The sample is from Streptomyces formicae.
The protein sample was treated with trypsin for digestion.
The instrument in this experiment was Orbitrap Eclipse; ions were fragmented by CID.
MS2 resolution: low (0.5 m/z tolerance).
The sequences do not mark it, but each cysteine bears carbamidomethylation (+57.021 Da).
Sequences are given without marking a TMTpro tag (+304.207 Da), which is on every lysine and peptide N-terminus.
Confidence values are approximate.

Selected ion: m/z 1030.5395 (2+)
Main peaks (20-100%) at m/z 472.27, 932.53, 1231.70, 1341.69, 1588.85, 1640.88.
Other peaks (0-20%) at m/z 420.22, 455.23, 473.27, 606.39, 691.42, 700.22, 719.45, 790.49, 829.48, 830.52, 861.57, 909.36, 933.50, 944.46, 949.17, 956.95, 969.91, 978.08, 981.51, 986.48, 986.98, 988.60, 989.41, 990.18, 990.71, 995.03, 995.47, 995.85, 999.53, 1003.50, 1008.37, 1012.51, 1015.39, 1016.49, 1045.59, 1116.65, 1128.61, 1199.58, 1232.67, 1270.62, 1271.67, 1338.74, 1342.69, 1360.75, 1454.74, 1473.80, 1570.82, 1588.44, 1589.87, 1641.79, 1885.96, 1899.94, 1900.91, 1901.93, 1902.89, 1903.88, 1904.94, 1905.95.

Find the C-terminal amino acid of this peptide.
Arginine (R).

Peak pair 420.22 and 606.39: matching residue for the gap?
Gap 186.17: tryptophan (W), residue mass 186.08.

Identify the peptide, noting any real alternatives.
  DWLAAALADELDPAER (99%)

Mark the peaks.
472.27 y4+ | 829.48 y7+ | 944.46 y8+ | 1015.39 y9+ | 1128.61 y10+ | 1199.58 y11+ | 1270.62 y12+ | 1341.69 y13+ | 1454.74 y14+ | 1640.88 y15+ | 420.22 b1+ | 606.39 b2+ | 719.45 b3+ | 790.49 b4+ | 861.57 b5+ | 932.53 b6+ | 1045.59 b7+ | 1116.65 b8+ | 1231.70 b9+ | 1360.75 b10+ | 1473.80 b11+ | 1588.85 b12+ | 1885.96 b15+ | 455.23 y4-NH3+ | 1570.82 b12-H2O+ | 691.42 a3+ | 473.27 y4+ M+1 | 830.52 y7+ M+1 | 933.50 b6+ M+1 | 1016.49 y9+ M+1 | 1232.67 b9+ M+1 | 1271.67 y12+ M+1 | 1589.87 b12+ M+1 | 1641.79 y15+ M+1

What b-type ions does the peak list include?
b1, b2, b3, b4, b5, b6, b7, b8, b9, b10, b11, b12 and b15.

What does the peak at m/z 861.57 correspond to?
You are looking at b5+ at m/z 861.57, which corresponds to the first 5 residues (DWLAA), charge 1+.

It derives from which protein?
Transcriptional regulator, MarR family (KY5_0342c, A0A291Q0U7), residues 120 to 135.

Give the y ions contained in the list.
y4, y7, y8, y9, y10, y11, y12, y13, y14 and y15.